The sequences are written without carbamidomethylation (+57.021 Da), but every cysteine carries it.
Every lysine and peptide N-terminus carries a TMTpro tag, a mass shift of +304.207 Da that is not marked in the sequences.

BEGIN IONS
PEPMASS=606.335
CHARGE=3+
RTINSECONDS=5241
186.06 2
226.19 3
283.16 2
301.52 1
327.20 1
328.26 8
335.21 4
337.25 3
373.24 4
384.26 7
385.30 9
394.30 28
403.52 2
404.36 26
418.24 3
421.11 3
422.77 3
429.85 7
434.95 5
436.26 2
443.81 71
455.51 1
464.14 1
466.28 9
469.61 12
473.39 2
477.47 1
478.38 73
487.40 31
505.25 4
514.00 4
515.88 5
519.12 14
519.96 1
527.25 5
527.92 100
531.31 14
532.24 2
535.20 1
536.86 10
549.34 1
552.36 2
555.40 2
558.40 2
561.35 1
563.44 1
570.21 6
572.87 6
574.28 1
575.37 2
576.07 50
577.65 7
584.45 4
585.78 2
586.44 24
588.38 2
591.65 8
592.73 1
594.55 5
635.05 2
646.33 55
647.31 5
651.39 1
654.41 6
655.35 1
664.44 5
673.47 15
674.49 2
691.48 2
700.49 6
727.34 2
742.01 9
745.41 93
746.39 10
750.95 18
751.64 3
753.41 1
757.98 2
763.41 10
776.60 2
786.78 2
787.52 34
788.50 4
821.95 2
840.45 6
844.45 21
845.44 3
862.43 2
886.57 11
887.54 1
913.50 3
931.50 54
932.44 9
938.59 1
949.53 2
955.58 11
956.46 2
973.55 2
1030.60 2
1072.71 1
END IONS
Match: unknown

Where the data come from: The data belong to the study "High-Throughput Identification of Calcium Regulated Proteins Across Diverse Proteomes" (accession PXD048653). The sample is from Homo sapiens. Proteome integral solubility alteration (PISA) thermal stability assays were used to find proteins whose thermostability changes with calcium, across human cell lysate, yeast lysate and mouse mitochondria. In these runs, HEK293T lysates treated with EGTA, calcium, magnesium or calcium plus magnesium were heated over a 42-62 °C gradient, and the soluble fractions were TMTpro-multiplexed and fractionated. Recorded for this sample: strain: HEK293T; material: cell lysate, soluble fraction after heating; treatment: thermal gradient 42-62 °C (PISA); fraction: 3. Digest: trypsin. How were the spectra acquired? On Orbitrap Eclipse, using CID. The fragment scans are low resolution (about ±0.5 m/z).